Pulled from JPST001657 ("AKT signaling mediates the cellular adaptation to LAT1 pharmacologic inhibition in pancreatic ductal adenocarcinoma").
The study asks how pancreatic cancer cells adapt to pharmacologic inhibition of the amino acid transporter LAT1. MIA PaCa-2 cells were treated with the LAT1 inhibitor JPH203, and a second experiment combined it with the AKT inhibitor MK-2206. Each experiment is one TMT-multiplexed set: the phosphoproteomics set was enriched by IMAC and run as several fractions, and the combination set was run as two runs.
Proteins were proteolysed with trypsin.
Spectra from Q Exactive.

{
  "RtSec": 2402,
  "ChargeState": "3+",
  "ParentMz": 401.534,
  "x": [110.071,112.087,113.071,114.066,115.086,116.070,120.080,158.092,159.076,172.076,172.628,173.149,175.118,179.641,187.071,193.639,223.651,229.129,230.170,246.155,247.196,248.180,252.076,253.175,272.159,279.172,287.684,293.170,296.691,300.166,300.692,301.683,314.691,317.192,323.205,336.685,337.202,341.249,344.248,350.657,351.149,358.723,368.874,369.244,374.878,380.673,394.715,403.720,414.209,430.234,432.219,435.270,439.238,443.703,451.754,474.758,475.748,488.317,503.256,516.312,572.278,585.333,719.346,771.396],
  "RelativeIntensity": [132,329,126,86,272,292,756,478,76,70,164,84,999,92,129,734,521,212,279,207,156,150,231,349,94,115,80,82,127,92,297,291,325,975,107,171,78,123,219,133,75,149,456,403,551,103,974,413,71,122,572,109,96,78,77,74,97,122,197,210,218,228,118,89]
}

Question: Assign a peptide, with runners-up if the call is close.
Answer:
1) [+229.1629]-RFS[+79.9663]ADAAR	99%

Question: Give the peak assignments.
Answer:
y1: 175.118
y2: 246.155
y3: 317.192
y4: 432.219
y5: 503.256
b1++: 193.639
b5++: 443.703
y1-NH3: 158.092
y2-NH3: 229.129
y3-NH3: 300.166
y4-H2O: 414.209
y6-H3PO4: 572.278
y7-H3PO4: 719.346
b2-NH3: 516.312
b3-H3PO4++: 301.683
b4-H3PO4++: 337.202
b5-H3PO4++: 394.715
b6-H3PO4++: 430.234
precursor-H3PO4+++: 368.874
internal AD-CO: 159.076
internal AD: 187.071
immonium R-NH3: 112.087
immonium F: 120.080
cleaved tag: 230.170

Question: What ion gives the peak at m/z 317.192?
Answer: The ion observed at m/z 317.192 is y3. It represents the last 3 residues (AAR), charge 1+.

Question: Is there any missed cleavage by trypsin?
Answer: 1 missed: after R1.